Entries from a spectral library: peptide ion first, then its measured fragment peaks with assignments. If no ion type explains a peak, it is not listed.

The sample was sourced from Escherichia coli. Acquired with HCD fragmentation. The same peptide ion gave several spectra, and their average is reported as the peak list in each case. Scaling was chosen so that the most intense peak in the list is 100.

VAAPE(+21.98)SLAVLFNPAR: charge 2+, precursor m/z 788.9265
112.087;9 (imm R-NH3)
120.081;29 (imm F)
143.118;22 (a2)
157.134;6 (internal-LA-CO)
158.092;10 (y1-NH3)
171.113;63 (b2)
173.129;6 (internal-SL-CO)
175.119;100 (y1)
183.113;5 (internal-SL-H2O)
185.129;5 (internal-LA)
201.123;7 (internal-SL)
242.150;12 (b3)
326.182;17 (y3-NH3)
343.209;16 (y3)
440.225;17 (y4-NH3)
462.235;15 (a5)
490.228;11 (b5)
659.843;6 (y12-NH3++)
668.357;21 (y12++)
703.875;13 (y13++)
739.395;11 (y14++)
779.924;9 (precursor-H2O++)
973.537;5 (b10)
1087.630;8 (y10)
1206.649;12 (a12)
1221.631;8 (y11-NH3)
1234.646;17 (b12)
1318.678;17 (y12-NH3)
1374.741;34 (a14)
1402.735;8 (b14)
Probability: 0.99

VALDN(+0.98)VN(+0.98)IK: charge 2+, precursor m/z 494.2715
72.082;29 (imm V)
84.081;13 (imm K-NH3)
86.097;100 (imm L/I)
129.102;23 (y1-H2O)
130.087;6 (y1-NH3)
143.118;39 (a2)
147.113;14 (y1)
157.134;6 (internal-AL-CO)
171.113;59 (b2)
185.129;3 (internal-AL)
260.197;6 (y2)
284.197;5 (b3)
352.674;69 (y6++)
409.216;11 (y7++)
444.738;7 (y8++)
704.340;44 (y6)
817.427;6 (y7)
Probability: 0.99

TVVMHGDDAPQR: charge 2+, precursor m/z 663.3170
110.072;79 (imm H)
173.128;91 (a2)
175.119;32 (y1)
201.123;100 (b2)
300.192;50 (b3)
471.267;70 (y4)
758.342;70 (y7)
895.399;70 (y8)
1026.438;28 (y9)
Probability: 0.99

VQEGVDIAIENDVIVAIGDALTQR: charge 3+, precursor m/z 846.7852
175.119;12 (y1)
201.123;4 (internal-DI-CO)
211.107;4 (b2-NH3)
215.139;4 (internal-LT)
228.134;20 (b2)
229.117;4 (internal-DI)
230.077;4 (internal-ND)
243.133;4 (internal-IE)
303.176;5 (y2)
329.145;4 (internal-NDV)
341.109;5 (internal-END-H2O)
359.120;11 (internal-END)
387.198;3 (y3-NH3)
401.165;3 (internal-EGVD)
404.225;19 (y3)
414.196;5 (b4)
458.185;3 (internal-ENDV)
472.204;7 (internal-IEND)
485.271;3 (a5)
513.267;11 (b5)
517.310;11 (y4)
588.347;29 (y5)
628.292;7 (b6)
703.373;24 (y6)
723.366;4 (b7-H2O)
724.353;4 (b7-NH3)
743.371;4 (y7-NH3)
760.394;100 (y7)
812.414;18 (b8)
855.465;3 (y8-H2O)
873.478;49 (y8)
925.498;17 (b9)
927.484;5 (y9-NH3)
944.515;56 (y9)
1043.584;42 (y10)
1054.541;5 (b10)
1156.672;20 (y11)
1283.611;21 (b12)
1365.657;4 (b13-NH3)
1382.679;18 (b13)
Probability: 0.99